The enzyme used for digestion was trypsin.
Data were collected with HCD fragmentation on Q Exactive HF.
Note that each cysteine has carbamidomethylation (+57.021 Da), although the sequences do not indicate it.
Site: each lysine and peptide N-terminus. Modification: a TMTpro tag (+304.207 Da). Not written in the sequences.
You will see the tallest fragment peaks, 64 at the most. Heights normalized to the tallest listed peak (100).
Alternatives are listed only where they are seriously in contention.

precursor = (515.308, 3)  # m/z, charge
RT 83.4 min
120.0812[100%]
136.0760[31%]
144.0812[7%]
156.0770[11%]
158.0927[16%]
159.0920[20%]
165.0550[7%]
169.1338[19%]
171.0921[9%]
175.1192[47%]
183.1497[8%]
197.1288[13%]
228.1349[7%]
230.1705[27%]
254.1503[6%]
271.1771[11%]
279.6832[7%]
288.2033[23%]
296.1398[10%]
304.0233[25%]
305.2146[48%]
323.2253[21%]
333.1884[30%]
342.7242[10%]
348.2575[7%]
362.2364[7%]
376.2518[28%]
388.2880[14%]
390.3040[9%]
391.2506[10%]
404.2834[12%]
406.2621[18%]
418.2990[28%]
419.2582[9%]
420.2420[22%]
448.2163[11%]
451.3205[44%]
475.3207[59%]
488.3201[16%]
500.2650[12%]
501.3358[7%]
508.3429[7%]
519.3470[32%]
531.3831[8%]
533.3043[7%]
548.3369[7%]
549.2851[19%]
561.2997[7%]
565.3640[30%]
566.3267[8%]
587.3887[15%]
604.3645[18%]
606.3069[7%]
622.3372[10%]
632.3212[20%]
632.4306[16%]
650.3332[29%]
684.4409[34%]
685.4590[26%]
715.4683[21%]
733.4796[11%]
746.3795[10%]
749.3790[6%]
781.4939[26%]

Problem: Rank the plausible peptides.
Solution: DETIPPVSLLR
Match probability: 0.99

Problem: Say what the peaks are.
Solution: 158.0927: y1-NH3, 175.1192: y1, 271.1771: y2-NH3, 288.2033: y2, 305.2146: intact tag, 342.7242: y6²⁺, 391.2506: y7²⁺, 420.2420: b1, 488.3201: y4, 549.2851: b2, 587.3887: y5, 622.3372: a3, 632.3212: b3-H2O, 650.3332: b3, 684.4409: y6, 781.4939: y7

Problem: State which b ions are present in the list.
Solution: b1, b2 and b3.

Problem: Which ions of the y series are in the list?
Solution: y1, y2, y4, y5, y6 and y7.

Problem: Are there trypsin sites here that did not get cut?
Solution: None were missed.

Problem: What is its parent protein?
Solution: Acyl-coenzyme A thioesterase 2, mitochondrial (Acot2, O55171), residues 310 to 320.